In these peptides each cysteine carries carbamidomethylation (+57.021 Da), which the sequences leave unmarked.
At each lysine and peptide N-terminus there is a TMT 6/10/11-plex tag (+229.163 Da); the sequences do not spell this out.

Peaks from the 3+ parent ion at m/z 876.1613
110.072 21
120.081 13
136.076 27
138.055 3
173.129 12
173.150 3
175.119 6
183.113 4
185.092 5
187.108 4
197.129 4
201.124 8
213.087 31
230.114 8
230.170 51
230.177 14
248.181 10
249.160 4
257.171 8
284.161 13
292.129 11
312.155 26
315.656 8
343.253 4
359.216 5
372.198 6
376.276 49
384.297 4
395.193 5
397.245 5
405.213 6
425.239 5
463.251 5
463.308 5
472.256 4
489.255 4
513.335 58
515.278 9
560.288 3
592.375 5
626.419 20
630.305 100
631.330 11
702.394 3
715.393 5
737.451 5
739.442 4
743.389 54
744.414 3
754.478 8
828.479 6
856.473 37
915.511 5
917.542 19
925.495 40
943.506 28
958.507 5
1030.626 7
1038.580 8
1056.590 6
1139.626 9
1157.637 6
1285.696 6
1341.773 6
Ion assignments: 630.31 = b4, 513.34 = y2, 743.39 = b5, 230.17 = cleaved tag, 376.28 = y1, 925.50 = b7-H2O, 856.47 = b6, 213.09 = internal PD, 943.51 = b7, 136.08 = immonium Y, 312.16 = internal PDV, 110.07 = immonium H, 626.42 = y3, 917.54 = y5, 173.13 = internal LS-CO, 292.13 = internal YQ, 515.28 = b3, 1139.63 = b9-H2O, 754.48 = y4, 230.11 = internal TQ, 1038.58 = b8-H2O, 257.17 = y2 2+, 201.12 = internal LS, 1030.63 = y6, 1056.59 = b8, 1341.77 = y9, 1285.70 = b10, 828.48 = a6, 405.21 = internal IYQ, 1157.64 = b9, 425.24 = internal PDVI, 737.45 = y4-NH3, 915.51 = a7, 715.39 = a5, 185.09 = internal PD-CO, 183.11 = internal LS-H2O
Potential peptides: {"GNNDILSITQPDVIYQIHK": "confident, 99%"}
Modifications: only the fixed ones; Elemental formula: C112[13C]8H194N28[15N]2O35; Share of listed intensity explained: 81%; Backbone bonds with an ion: 14 of 18; Protein: Methionine synthase (MTR, Q99707); Location: 65-83; Neutral mass: 2625.462 Da; Order not fixed by the main ion series: G1-N3, P11-V13

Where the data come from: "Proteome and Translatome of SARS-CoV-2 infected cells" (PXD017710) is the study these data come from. The sample analysed here came from Homo sapiens. For digestion, trypsin was used. Spectra were recorded on Q Exactive HF using HCD fragmentation.